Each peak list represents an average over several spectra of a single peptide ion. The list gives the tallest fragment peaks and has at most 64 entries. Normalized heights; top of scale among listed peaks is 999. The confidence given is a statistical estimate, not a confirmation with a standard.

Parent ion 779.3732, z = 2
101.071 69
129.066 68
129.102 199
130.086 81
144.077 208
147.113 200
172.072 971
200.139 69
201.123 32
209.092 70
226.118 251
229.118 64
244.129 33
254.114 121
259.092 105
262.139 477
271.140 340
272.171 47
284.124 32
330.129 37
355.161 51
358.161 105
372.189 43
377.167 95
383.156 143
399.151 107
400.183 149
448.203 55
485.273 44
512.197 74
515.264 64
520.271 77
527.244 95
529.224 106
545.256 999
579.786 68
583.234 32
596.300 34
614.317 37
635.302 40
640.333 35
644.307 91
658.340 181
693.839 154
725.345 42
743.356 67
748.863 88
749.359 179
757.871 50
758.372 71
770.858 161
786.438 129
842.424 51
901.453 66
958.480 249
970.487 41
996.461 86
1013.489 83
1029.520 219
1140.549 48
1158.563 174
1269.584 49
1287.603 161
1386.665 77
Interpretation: (carb)-QVEEAGDKLPADDK - 99%
Modifications: carbamylation on the N-terminus
Elemental formula: C64H104N18O27
Share of listed intensity explained: 84%
Cleavages seen: 12 of 13
From protein: Chaperone protein DnaK (dnaK, P0A6Y8)
Location: 549-562
Protein's organism: Escherichia coli
Interpreted peaks: 101.071 is Imm-Q, 129.066 is AG internal, 129.102 is y1-H2O, 130.086 is y1-NH3, 144.077 is a1, 147.113 is y1, 172.072 is b1, 201.123 is VE-CO internal, 229.118 is VE internal, 244.129 is y2-H2O, 254.114 is b2-NH3, 259.092 is EE internal, 262.139 is y2, 271.140 is b2, 284.124 is PAD internal, 330.129 is EEA internal, 358.161 is VEE internal, 372.189 is a3, 377.167 is y3, 383.156 is b3-NH3, 399.151 is PADD internal, 400.183 is b3, 448.203 is y4, 512.197 is b4-NH3, 515.264 is y10(2+), 527.244 is y5-H2O, 529.224 is b4, 545.256 is y5, 579.786 is y11(2+), 583.234 is b5-NH3, 635.302 is y12-H2O(2+), 640.333 is y6-H2O, 644.307 is y12(2+), 658.340 is y6, 693.839 is y13(2+), 770.858 is parent-NH3(2+), 786.438 is y7, 958.480 is y9, 996.461 is b9-NH3, 1013.489 is b9, 1029.520 is y10, 1140.549 is y11-H2O, 1158.563 is y11, 1269.584 is y12-H2O, 1287.603 is y12, 1386.665 is y13

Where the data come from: Sample origin: Escherichia coli. Method used for fragmentation: HCD.